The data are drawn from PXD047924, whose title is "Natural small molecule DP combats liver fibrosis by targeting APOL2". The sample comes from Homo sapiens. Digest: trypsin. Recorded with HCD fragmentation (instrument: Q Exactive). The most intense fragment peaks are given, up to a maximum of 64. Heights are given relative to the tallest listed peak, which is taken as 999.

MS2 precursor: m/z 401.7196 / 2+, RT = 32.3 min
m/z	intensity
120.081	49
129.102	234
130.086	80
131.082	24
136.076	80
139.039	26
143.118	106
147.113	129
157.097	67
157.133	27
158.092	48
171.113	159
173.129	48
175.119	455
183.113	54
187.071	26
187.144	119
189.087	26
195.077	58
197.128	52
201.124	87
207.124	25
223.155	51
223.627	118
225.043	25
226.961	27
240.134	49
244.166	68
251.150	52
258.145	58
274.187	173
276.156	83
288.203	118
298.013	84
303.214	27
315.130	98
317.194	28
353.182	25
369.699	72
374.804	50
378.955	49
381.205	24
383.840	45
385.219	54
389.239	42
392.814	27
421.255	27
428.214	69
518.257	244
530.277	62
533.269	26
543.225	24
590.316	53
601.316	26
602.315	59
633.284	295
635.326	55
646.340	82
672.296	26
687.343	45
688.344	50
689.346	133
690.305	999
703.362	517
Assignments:
* 147.113 = y1
* 276.156 = y2
* 389.239 = y3
* 689.346 = y6
* 171.113 = b2
* 129.102 = y1-H2O
* 130.086 = y1-NH3
* 258.145 = y2-H2O
* 143.118 = a2
Rank 1: IGNELEK (confidence 0.70); or VGEQLEK (confidence 0.10)
Different peptides fit this precursor.